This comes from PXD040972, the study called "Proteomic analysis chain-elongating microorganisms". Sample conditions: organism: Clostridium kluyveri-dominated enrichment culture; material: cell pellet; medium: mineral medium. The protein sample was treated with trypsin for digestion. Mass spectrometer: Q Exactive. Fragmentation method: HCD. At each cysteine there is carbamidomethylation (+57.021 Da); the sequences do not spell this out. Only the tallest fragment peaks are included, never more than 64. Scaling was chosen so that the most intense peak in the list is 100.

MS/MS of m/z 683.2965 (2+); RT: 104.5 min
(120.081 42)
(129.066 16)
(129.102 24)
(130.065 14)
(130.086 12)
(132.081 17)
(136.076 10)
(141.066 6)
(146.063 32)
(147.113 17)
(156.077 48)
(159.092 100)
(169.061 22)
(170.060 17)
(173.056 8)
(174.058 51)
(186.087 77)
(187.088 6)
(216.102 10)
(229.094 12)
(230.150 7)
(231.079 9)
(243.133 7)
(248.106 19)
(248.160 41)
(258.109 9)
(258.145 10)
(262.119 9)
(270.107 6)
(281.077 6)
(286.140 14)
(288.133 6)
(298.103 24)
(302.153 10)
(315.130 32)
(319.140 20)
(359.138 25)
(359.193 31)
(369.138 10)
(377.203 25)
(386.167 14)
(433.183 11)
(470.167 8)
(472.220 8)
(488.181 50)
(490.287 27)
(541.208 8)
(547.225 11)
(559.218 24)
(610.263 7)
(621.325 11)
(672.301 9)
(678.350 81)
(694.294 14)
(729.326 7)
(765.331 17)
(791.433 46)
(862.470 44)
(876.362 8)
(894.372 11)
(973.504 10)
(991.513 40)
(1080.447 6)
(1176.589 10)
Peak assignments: 120.081 imm F; 136.076 imm Y; 156.077 y1; 159.092 imm W; 173.056 b2; 258.145 a3; 286.140 b3; 319.140 y2; 433.183 y3; 472.220 b4; 547.225 y4; 672.301 b6; 694.294 y5; 765.331 y6; 876.362 y7-H2O; 894.372 y7; 1080.447 y8
Interpretation: DGLWEAFNNYH 0.99
Mods: none
Calculated mass: 1364.5786 Da
Share of listed intensity explained: 26%
Measured neutral mass: 1364.578 Da
Cleavage: one end was not made by the enzyme